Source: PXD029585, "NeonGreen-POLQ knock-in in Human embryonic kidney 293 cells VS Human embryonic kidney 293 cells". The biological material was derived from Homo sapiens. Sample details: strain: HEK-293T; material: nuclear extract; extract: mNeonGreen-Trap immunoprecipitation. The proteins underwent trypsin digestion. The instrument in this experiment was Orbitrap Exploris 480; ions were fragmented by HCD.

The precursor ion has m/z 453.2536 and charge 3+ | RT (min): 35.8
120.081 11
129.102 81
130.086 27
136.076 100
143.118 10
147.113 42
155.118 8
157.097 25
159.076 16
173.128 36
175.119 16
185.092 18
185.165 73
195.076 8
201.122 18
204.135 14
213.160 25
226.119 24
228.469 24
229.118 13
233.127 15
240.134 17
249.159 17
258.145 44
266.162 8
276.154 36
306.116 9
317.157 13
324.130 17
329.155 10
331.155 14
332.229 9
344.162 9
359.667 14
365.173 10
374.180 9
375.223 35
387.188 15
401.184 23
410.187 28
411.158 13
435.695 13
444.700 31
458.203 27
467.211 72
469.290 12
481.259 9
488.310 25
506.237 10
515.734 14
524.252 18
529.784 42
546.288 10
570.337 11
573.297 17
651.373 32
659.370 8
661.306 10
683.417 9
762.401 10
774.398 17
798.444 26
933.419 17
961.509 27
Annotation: [(129.10, "y1-18"), (130.09, "y1-17"), (136.08, "Imm-Y"), (147.11, "y1"), (185.17, "a2"), (204.14, "y2"), (213.16, "b2"), (332.23, "y3"), (469.29, "y4"), (481.26, "y8^2+"), (529.78, "y9^2+"), (570.34, "y5"), (573.30, "y10^2+"), (683.42, "y6"), (798.44, "y7"), (961.51, "y8")]
Assignment: VLSPYDLTHKGK - 0.99
Calculated monoisotopic mass: 1356.7402 Da | Precursor error: -0.9 ppm | Explained intensity: 37% | Cleavages seen: 10 of 11 | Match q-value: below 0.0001 | Protein: Large ribosomal subunit protein uL16m (MRPL16, Q9NX20) | Location: 229-240 | Protein's organism: Homo sapiens